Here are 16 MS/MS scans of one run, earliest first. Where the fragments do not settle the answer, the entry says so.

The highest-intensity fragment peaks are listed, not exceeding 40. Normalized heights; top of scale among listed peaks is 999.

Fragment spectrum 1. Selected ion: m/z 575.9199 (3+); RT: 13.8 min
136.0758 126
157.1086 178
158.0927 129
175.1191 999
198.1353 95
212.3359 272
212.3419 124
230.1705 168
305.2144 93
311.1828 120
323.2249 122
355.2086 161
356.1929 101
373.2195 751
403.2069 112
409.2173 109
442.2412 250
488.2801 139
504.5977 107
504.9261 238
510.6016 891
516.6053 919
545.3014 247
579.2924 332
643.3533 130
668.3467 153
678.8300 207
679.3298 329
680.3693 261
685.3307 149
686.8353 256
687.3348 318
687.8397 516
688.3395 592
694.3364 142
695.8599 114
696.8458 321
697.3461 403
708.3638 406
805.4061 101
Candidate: (+304.21)-GGS(+79.97)GYHSRS(+79.97)PTR, probability 0.45
Fragment matches: imm. Y (136.0758) | y1-H2O (157.1086) | y1-NH3 (158.0927) | y1 (175.1191) | tag ion (305.2144) | y3-H2O (355.2086) | y3-NH3 (356.1929) | y3 (373.2195) | y4-H3PO4 (442.2412) | b3-H3PO4 (488.2801) | b4-H3PO4 (545.3014) | b5-H3PO4 (708.3638)

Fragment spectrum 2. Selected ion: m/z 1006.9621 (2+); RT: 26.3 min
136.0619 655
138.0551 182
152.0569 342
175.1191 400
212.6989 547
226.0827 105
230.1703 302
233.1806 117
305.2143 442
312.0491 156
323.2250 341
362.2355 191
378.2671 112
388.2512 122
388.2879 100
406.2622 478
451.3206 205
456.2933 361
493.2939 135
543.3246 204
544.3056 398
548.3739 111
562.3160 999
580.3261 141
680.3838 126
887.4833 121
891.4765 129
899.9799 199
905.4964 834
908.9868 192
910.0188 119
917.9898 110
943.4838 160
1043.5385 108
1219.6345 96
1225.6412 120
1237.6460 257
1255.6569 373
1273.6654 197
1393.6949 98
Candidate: (+304.21)-TSS(+79.97)PPSS(+79.97)PQHSPALR, probability 0.70; alternatively (+304.21)-TSSPPS(+79.97)S(+79.97)PQHSPALR, probability 0.20; alternatively (+304.21)-TSS(+79.97)PPS(+79.97)SPQHSPALR, probability 0.05
Localization is not certain.
Fragment matches under the best match: y1 (175.1191) | tag ion (305.2143) | a1 (378.2671) | b1 (406.2622) | y4 (456.2933) | b2 (493.2939) | y5 (543.3246) | b3-H3PO4 (562.3160) | y6 (680.3838) | y8-H2O (887.4833) | y8 (905.4964) | y12-H3PO4 (1255.6569)

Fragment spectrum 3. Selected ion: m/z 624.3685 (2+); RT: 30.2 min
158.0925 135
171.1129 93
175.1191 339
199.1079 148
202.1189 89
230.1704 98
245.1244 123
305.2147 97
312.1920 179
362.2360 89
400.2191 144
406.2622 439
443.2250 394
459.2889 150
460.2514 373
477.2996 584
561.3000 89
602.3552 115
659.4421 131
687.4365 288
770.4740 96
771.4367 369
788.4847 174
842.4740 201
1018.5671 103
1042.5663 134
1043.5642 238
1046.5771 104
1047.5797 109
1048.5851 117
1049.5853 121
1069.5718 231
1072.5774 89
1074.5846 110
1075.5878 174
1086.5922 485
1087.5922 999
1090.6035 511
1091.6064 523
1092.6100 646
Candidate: (+304.21)-TAPLSTTPR, probability 0.65
Fragment matches: y1-NH3 (158.0925) | y1 (175.1191) | tag ion (305.2147) | b1 (406.2622) | b2-H2O (459.2889) | b2 (477.2996) | y5 (561.3000) | a4 (659.4421) | b4 (687.4365) | y7 (771.4367) | y8 (842.4740)

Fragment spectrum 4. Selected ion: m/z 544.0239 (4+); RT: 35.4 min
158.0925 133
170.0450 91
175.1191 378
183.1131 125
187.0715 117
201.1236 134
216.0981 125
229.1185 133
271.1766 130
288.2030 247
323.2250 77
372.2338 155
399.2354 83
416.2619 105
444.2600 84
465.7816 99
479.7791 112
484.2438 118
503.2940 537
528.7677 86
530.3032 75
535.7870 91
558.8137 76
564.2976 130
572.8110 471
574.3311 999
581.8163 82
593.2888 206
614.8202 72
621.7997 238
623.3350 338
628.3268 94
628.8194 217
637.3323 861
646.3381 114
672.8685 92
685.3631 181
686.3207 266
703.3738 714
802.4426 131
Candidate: (+304.21)-RRGS(+79.97)GSAEGEVEASQLR, probability 0.90; alternatively (+304.21)-RRGSGS(+79.97)AEGEVEASQLR, probability 0.10
Localization is not certain.
Fragment matches under the best match: y1-NH3 (158.0925) | y1 (175.1191) | int. EG (187.0715) | int. EV-CO (201.1236) | int. SQ (216.0981) | int. EV (229.1185) | y2-NH3 (271.1766) | y2 (288.2030) | b4-H3PO4 2+ (372.2338) | y3-NH3 (399.2354) | y3 (416.2619) | b6-H3PO4 2+ (444.2600) | b7-H3PO4 2+ (479.7791) | b6-H2O 2+ (484.2438) | y4 (503.2940) | b7 2+ (528.7677) | b9-H3PO4 2+ (572.8110) | y5 (574.3311) | b8 2+ (593.2888) | b9 2+ (621.7997) | b10-H3PO4 2+ (637.3323) | y6-H2O (685.3631) | b10 2+ (686.3207) | y6 (703.3738) | y7 (802.4426)

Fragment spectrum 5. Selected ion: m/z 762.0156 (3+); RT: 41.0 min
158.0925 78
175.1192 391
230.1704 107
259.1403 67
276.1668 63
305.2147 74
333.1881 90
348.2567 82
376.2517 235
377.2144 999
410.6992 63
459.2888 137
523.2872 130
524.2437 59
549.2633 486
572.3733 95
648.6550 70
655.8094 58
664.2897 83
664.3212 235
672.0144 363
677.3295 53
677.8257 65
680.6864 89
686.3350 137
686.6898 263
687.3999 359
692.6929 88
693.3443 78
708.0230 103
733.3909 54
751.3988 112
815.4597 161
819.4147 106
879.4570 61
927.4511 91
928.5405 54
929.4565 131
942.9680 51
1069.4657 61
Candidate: (+304.21)-AM(+15.99)LDQLM(+15.99)GTS(+79.97)RDGDTTR, probability 0.60; alternatively (+304.21)-AM(+15.99)LDQLM(+15.99)GT(+79.97)SRDGDTTR, probability 0.35
Localization is not certain.
Fragment matches under the best match: y1-NH3 (158.0925) | y1 (175.1192) | y2-NH3 (259.1403) | y2 (276.1668) | tag ion (305.2147) | a1 (348.2567) | b1 (376.2517) | y3 (377.2144) | y7 2+ (410.6992) | b2-CH4SO (459.2888) | b2 (523.2872) | y10-H3PO4 2+ (524.2437) | y5 (549.2633) | b3-CH4SO (572.3733) | y6 (664.2897) | b4-CH4SO (687.3999) | b4-H2O (733.3909) | b4 (751.3988) | b5-CH4SO (815.4597) | b5 (879.4570) | b6-CH4SO (928.5405)

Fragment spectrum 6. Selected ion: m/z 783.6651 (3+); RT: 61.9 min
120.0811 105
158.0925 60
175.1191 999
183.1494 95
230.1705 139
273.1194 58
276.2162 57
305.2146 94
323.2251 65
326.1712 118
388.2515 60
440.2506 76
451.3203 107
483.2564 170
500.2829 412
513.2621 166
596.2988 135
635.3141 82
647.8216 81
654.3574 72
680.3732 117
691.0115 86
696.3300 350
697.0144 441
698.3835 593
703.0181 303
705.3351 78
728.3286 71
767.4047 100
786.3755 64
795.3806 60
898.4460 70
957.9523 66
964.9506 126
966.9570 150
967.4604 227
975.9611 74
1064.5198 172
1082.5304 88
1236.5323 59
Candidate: (+304.21)-M(+15.99)S(+79.97)C(+57.02)FSRPSMS(+79.97)PTPLDR, probability 0.65; alternatively (+304.21)-M(+15.99)SC(+57.02)FS(+79.97)RPSMS(+79.97)PTPLDR, probability 0.25
Localization is not certain.
Fragment matches under the best match: imm. F (120.0811) | y1-NH3 (158.0925) | y1 (175.1191) | y2-NH3 (273.1194) | tag ion (305.2146) | int. PLD (326.1712) | y4-NH3 (483.2564) | y4 (500.2829) | y6-H2O (680.3732) | y6 (698.3835) | y7-H3PO4 (767.4047) | y8-H3PO4 (898.4460) | y10-H3PO4 (1082.5304)

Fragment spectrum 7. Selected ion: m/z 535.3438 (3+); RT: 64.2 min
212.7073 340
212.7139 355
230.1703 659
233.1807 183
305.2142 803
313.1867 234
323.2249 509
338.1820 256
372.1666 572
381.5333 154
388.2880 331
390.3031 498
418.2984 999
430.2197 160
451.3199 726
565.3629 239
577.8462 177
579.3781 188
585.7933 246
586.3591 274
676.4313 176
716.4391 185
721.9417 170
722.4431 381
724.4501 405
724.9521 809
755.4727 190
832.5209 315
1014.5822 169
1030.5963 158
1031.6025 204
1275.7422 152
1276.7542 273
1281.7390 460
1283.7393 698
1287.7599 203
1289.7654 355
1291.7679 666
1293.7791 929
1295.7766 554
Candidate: (+304.21)-LPTRPGLNK(+304.21), probability 0.80
Fragment matches: tag ion (305.2142) | a1 (390.3031) | b1 (418.2984) | y1 (451.3199) | y2 (565.3629) | b4-NH3 (755.4727) | y5 (832.5209)

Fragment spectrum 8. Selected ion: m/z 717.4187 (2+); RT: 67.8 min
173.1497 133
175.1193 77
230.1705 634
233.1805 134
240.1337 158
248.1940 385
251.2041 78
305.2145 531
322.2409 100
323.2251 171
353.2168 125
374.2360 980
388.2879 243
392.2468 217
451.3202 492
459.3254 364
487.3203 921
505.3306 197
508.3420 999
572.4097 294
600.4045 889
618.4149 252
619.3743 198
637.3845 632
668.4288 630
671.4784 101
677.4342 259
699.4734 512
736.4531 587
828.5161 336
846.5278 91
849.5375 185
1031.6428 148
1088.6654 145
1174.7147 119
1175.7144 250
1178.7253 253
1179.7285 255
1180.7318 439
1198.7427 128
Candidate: (+304.21)-S(+79.97)LIVEGK(+304.21), probability 0.50; alternatively (+304.21)-S(+79.97)ILVEGK(+304.21), probability 0.50
These differ only by I and L, which have the same mass.
Fragment matches under the best match: tag ion (305.2145) | y1 (451.3202) | b2-H3PO4 (487.3203) | y2 (508.3420) | b3-H3PO4 (600.4045) | y3-H2O (619.3743) | y3 (637.3845) | parent-H3PO4 2+ (668.4288) | b4-H3PO4 (699.4734) | y4 (736.4531) | b5-H3PO4 (828.5161) | y5 (849.5375)

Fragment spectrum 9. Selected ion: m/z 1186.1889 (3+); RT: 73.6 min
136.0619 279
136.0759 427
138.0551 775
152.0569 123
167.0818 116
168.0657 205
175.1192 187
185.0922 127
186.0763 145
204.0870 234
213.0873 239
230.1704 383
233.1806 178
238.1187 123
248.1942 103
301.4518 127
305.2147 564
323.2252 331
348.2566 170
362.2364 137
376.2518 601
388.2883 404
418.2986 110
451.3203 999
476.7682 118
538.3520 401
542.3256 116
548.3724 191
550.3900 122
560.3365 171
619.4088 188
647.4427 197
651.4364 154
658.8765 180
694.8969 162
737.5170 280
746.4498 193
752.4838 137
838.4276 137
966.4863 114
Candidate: none found

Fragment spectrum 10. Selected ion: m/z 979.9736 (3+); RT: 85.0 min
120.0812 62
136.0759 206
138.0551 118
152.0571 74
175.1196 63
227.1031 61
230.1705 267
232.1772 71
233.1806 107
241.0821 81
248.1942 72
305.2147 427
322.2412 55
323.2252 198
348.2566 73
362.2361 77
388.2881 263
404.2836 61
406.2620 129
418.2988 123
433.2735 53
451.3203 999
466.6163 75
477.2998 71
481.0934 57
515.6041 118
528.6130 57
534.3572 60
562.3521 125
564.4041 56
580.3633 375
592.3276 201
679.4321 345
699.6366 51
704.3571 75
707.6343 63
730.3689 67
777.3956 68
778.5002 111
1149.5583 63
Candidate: none found

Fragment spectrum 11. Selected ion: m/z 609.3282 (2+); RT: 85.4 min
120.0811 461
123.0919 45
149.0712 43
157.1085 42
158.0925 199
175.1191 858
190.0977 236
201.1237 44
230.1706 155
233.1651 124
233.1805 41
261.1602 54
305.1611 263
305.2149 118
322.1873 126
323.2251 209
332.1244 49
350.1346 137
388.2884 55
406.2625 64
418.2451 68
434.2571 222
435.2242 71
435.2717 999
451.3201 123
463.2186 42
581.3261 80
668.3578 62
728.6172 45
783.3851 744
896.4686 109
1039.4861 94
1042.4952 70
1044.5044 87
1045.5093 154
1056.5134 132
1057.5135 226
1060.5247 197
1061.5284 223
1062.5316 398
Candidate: (+304.21)-EFSDIFR, probability 0.90
Fragment matches: imm. F (120.0811) | y1-H2O (157.1085) | y1-NH3 (158.0925) | y1 (175.1191) | int. IF-CO (233.1651) | int. IF (261.1602) | y2-NH3 (305.1611) | tag ion (305.2149) | y2 (322.1873) | int. FSD-H2O (332.1244) | int. FSD (350.1346) | a1 (406.2625) | y3-NH3 (418.2451) | b1 (434.2571) | y3 (435.2717) | int. FSDI (463.2186) | b2 (581.3261) | b3 (668.3578) | b4 (783.3851) | b5 (896.4686)

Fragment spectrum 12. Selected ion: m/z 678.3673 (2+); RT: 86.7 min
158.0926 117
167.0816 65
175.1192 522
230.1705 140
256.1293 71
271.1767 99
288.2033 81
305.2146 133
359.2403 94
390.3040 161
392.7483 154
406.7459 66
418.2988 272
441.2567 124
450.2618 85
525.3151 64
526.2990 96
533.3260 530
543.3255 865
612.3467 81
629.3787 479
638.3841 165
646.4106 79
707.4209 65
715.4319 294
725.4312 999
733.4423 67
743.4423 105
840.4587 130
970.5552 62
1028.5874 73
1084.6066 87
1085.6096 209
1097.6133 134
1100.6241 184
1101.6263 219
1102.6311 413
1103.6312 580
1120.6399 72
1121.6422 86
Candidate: (+304.21)-IDIS(+79.97)PSALR, probability 0.98
Fragment matches: y1-NH3 (158.0926) | y1 (175.1192) | int. PSA (256.1293) | y2-NH3 (271.1767) | y2 (288.2033) | tag ion (305.2146) | y3 (359.2403) | a1 (390.3040) | b1 (418.2988) | y5-H2O (525.3151) | y5-NH3 (526.2990) | b2 (533.3260) | y5 (543.3255) | y6-H3PO4 (612.3467) | parent-H3PO4 2+ (629.3787) | b3 (646.4106) | b4-H3PO4 (715.4319) | y7-H3PO4 (725.4312) | y8-H3PO4 (840.4587) | b7-H3PO4 (970.5552)

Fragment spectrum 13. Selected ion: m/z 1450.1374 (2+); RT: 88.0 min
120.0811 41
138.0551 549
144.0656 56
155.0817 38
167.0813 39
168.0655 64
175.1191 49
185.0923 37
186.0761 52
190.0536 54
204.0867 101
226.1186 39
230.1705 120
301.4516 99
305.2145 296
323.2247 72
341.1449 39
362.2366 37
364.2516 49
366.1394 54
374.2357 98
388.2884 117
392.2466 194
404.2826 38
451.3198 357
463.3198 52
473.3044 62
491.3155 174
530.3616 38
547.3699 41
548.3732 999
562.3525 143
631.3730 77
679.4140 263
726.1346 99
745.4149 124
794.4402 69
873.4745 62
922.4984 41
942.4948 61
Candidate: (+304.21)-SVAS(+79.97)NQSEMEYS(+79.97)SLQDMPK(+304.21), probability 0.30; alternatively (+304.21)-SVAS(+79.97)NQSEMEYSS(+79.97)LQDMPK(+304.21), probability 0.30; alternatively (+304.21)-SVAS(+79.97)NQS(+79.97)EMEYSSLQDMPK(+304.21), probability 0.15; alternatively (+304.21)-SVAS(+79.97)NQSEMEY(+79.97)SSLQDMPK(+304.21), probability 0.10
Localization is not certain.
Fragment matches under the best match: tag ion (305.2145) | a1 (364.2516) | b1 (392.2466) | y1 (451.3198) | a2 (463.3198) | b2-H2O (473.3044) | b2 (491.3155) | y2-H2O (530.3616) | y2 (548.3732) | b3 (562.3525) | b4-H3PO4 (631.3730) | y3 (679.4140) | b5-H3PO4 (745.4149) | y4 (794.4402) | b6-H3PO4 (873.4745) | y5 (922.4984)

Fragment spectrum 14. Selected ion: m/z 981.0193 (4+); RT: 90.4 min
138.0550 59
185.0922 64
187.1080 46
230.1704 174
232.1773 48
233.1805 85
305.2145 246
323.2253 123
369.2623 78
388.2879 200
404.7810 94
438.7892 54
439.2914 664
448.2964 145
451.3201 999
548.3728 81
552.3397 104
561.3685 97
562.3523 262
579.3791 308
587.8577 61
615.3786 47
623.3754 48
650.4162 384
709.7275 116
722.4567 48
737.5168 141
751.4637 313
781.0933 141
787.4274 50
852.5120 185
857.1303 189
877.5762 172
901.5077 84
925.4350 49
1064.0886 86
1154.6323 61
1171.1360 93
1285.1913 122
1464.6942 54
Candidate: not identified

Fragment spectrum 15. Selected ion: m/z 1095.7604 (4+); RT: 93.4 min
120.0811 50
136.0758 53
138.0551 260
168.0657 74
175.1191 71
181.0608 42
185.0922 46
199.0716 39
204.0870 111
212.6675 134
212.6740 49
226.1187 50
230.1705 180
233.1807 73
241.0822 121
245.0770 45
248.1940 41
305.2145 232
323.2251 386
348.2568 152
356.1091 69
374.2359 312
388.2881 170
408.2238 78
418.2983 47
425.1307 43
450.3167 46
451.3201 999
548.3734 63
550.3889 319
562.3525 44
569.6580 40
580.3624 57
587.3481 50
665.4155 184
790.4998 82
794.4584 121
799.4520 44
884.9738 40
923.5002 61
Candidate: no peptide assigned

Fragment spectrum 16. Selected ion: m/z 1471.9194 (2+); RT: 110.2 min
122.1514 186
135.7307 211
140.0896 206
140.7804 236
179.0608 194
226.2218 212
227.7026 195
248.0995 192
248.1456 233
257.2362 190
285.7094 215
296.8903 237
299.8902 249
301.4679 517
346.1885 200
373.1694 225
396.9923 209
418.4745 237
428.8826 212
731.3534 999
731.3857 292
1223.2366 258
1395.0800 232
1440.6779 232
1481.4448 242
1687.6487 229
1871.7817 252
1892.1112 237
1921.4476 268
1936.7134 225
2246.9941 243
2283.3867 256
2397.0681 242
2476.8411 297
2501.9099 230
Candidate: unidentified

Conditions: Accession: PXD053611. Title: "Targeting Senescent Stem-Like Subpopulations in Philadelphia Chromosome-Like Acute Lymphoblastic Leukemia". Sampled organism(s): Mus musculus. Cells were lysed, digested, desalted and labelled with TMT16, then pooled. The pool was separated by high-pH HPLC into 40 fractions concatenated to 20. Phosphopeptides were enriched with TiO2 and analysed on a Q Exactive HF. Conditions of this sample: run type: fraction series; material: leukemia cells from xenograft; health: CRLF2-rearranged Ph-like B-cell acute lymphoblastic leukemia; treatment: ruxolitinib in vivo; extract: TiO2 phosphopeptide enrichment; mixed channels: ruxolitinib 0, 3, 7, 28, 56 days in two xenograft models; fraction: 17. Digested with trypsin. Instrument and fragmentation method: Q Exactive HF, HCD.